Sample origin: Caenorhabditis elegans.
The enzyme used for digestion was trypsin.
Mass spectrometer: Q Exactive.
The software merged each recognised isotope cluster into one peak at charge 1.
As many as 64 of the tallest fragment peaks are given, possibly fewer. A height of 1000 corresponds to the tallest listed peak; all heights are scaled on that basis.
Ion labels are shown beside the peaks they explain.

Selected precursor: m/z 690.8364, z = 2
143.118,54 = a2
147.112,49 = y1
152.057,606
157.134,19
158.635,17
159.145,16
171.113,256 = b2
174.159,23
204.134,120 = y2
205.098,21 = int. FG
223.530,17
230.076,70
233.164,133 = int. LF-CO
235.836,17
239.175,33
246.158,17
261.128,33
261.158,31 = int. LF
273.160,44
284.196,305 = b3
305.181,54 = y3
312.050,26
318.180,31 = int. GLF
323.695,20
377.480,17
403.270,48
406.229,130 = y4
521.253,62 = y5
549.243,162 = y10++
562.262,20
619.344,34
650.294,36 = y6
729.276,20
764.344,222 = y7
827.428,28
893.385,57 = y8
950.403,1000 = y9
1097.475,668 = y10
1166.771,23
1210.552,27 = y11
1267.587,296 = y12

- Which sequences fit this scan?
  IGLFGENEDTTGK
How sure: 0.99

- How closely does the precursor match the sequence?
  Calculated m/z: 690.8357; error: +1.0 ppm.